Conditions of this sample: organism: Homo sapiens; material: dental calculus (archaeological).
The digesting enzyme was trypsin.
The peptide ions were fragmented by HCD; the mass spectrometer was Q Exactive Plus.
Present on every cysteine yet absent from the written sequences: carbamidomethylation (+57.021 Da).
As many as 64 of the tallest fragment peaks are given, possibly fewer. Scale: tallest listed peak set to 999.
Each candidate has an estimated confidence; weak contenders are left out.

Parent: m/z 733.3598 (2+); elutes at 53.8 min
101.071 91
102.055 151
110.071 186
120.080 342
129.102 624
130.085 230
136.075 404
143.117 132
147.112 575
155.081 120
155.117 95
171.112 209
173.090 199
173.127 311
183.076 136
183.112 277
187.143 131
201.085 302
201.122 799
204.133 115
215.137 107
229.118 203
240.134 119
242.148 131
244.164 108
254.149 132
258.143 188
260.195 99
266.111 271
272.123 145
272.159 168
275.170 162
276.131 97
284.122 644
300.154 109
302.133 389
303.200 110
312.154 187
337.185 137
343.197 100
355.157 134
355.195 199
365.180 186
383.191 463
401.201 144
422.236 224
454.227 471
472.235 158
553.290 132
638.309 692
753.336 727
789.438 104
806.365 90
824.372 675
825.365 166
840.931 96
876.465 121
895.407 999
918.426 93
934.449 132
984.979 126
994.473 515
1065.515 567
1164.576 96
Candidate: EATVAVAADSEFQK (confidence 99%)
Monoisotopic mass: 1464.7096 Da
Share of listed intensity explained: 76%
Bond coverage: 11 of 13
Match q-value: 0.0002
Residues whose order the peaks leave open: E1-A2, S10-E11
Interpreted peaks:
101.07	imm Q
102.06	a1+
120.08	imm F
129.10	y1-H2O+
130.09	y1-NH3+
143.12	int(VA-CO)
147.11	y1+
171.11	int(VA)
173.09	a2+
173.13	int(TV-CO)
183.08	b2-H2O+
183.11	int(TV-H2O)
201.09	b2+
201.12	int(TV)
242.15	int(AVA)
254.15	int(ATV-H2O)
258.14	y2-NH3+
272.16	int(ATV)
275.17	y2+
276.13	int(FQ)
284.12	b3-H2O+
302.13	b3+
343.20	int(ATVA)
383.19	b4-H2O+
401.20	b4+
422.24	y3+
454.23	b5-H2O+
472.24	b5+
553.29	b6-H2O+
638.31	y5+
753.34	y6+
806.37	y7-H2O+
824.37	y7+
895.41	y8+
994.47	y9+
1065.52	y10+
1164.58	y11+